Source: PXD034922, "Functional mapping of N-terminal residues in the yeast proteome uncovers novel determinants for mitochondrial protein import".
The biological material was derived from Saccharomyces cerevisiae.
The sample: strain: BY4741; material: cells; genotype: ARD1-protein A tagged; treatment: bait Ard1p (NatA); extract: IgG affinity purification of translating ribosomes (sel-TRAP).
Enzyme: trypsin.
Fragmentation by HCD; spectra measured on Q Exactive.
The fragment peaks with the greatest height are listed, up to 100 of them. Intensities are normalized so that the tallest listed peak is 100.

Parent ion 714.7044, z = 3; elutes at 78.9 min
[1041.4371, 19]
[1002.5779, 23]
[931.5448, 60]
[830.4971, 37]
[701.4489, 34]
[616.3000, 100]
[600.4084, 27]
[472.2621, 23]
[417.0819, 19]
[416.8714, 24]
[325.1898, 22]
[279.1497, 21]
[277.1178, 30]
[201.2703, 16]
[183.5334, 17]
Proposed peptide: YGINFTSEEVATETLNLLK
Certainty: fairly confident
Mods: none | Chemical formula: C96H152N22O33 | Species: Saccharomyces cerevisiae | Observed mass: 2141.091 Da | Order not shown by the fragments: Y1-E9, L15-K19
Annotated peaks:
- 600.4084: y5
- 701.4489: y6
- 830.4971: y7
- 931.5448: y8
- 1002.5779: y9
- 1041.4371: b9